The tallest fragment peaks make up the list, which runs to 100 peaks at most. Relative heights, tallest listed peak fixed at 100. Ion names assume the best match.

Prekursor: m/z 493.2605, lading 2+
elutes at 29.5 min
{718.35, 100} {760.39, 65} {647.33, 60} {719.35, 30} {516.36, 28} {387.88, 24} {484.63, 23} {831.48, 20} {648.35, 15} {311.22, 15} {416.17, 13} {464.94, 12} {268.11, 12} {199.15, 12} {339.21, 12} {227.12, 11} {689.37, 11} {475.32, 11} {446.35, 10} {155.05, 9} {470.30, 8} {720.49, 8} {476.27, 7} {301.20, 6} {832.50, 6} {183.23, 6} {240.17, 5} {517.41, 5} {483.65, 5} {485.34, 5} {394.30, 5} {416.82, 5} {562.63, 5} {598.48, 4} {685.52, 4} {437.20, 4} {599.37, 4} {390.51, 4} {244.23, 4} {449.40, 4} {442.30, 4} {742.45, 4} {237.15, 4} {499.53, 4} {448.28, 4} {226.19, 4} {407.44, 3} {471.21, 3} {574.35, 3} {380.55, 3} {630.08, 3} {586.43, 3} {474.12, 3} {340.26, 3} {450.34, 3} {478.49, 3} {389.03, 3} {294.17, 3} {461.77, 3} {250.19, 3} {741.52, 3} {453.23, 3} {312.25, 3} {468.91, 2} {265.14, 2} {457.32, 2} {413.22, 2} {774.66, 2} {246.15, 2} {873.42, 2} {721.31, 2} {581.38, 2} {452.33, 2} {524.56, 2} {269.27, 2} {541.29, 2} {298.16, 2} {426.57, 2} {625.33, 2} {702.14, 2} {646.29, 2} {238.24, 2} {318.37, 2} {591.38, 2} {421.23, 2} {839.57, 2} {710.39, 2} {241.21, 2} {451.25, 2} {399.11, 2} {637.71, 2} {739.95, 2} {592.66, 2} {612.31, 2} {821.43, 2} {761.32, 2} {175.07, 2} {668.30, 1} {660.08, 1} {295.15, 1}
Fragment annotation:
* 244.23 = y2
* 301.20 = y3
* 516.36 = y5
* 647.33 = y6
* 718.35 = y7
* 831.48 = y8
* 416.17 = y8 2+
* 464.94 = y9 2+
* 155.05 = b2
* 268.11 = b3
* 339.21 = b4
* 470.30 = b5
* 742.45 = b8
* 226.19 = y2-H2O
* 227.12 = y2-NH3
* 250.19 = b3-H2O
* 452.33 = b5-H2O
* 240.17 = a3
* 311.22 = a4
* 442.30 = a5
* 471.21 = b5 iso1
* 517.41 = y5 iso1
* 648.35 = y6 iso1
* 719.35 = y7 iso1
* 832.50 = y8 iso1
Peptide candidates:
* GPIAMQSGPK (confident)
Formula: C42H72N12O13S | Bond coverage: 7 of 9 | Source protein: B-lymphocyte antigen CD20 (MS4A1, P11836) | Position in protein: 19-28 | Species: Homo sapiens | Order not shown by the fragments: Q6-S7, P9-K10

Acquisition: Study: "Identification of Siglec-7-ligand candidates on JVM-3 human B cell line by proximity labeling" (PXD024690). Sample organism: Homo sapiens. Recorded for this sample: strain: JVM-3; material: cells; treatment: Siglec-7-Fc bait; extract: streptavidin pull-down of proximity-biotinylated proteins. The digestion used trypsin. Instrument used: LTQ Orbitrap Elite. Fragmentation used: CID. Fragment tolerance: 0.5 m/z.